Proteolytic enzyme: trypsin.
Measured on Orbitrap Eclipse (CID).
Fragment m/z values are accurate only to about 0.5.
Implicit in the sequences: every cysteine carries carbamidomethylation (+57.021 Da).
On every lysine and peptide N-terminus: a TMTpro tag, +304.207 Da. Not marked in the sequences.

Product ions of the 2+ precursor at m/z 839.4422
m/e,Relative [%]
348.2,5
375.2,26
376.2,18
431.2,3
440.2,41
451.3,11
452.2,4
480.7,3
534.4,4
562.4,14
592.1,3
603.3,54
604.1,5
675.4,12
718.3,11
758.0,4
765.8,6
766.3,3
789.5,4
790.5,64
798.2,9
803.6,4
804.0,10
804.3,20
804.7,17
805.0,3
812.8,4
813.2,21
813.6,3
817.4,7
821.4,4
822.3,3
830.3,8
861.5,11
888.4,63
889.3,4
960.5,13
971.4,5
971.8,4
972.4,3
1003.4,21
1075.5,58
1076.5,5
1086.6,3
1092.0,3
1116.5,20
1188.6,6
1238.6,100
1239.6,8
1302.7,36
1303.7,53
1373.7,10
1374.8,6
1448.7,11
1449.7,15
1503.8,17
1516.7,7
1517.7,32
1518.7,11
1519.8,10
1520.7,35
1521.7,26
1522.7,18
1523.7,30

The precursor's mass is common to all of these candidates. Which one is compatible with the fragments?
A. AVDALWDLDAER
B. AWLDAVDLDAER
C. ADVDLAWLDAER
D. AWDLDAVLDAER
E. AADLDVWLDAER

Final answer: B, AWLDAVDLDAER. In terms of matched b and y ions, the counts are 12 for A, 19 for B, 11 for C, 13 for D and 17 for E.

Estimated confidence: 99%
Peak annotations: 348.2 [a1], 375.2 [y3], 376.2 [b1], 534.4 [a2], 562.4 [b2], 603.3 [y5], 604.1 [y5 iso1], 675.4 [b3], 718.3 [y6], 790.5 [b4], 817.4 [y7], 830.3 [precursor-18^2+], 861.5 [b5], 888.4 [y8], 889.3 [y8 iso1], 960.5 [b6], 1003.4 [y9], 1075.5 [b7], 1076.5 [b7 iso1], 1116.5 [y10], 1188.6 [b8], 1302.7 [y11], 1303.7 [b9], 1503.8 [b11]